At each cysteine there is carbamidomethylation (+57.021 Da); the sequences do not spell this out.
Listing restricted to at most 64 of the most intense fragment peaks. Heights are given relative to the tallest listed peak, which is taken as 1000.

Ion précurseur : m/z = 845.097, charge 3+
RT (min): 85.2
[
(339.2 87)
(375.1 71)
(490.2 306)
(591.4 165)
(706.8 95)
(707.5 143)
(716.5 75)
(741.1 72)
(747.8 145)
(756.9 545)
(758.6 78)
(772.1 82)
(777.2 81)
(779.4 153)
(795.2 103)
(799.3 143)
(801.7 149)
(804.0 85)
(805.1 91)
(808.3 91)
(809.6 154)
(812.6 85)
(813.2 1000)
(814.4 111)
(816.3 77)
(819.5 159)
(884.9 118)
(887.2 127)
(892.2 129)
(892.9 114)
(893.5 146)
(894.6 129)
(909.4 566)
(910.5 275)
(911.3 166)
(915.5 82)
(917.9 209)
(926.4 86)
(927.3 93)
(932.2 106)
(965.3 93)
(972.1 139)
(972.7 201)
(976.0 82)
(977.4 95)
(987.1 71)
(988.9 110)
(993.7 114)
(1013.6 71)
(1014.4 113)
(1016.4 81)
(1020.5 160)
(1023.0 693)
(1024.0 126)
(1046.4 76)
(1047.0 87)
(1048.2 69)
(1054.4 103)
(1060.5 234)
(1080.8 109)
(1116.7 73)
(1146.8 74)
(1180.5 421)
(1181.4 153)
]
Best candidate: DITLTN[Deamidated]DKPATAIGVIGNFTDAER (tentative); else DITLTNDKPATAIGVIGN[Deamidated]FTDAER (doubtful)
The site of the modification is ambiguous.
Peak identities for the leading candidate:
375.1,y(3)
490.2,y(4)
591.4,y(5)
706.8,b(14)++
756.9,b(15)++
804.0,b(16)-H2O++
813.2,b(16)++
816.3,y(16)++
909.4,y(8)
910.5,y(8) M+1
972.1,b(19)++
1013.6,b(20)-H2O++
1046.4,y(20)++
1180.5,b(23)++

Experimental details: Organism(s): Homo sapiens. Sample details: strain: 38HK (HPV38 E6/E7-transformed keratinocytes); material: nuclear protein extract; extract: tandem affinity purification (IgG then calmodulin). Peptides were generated by digestion with trypsin. Instrument = LTQ Orbitrap Elite; fragmentation = CID. Fragments were measured at unit resolution, so match them within 0.5 m/z.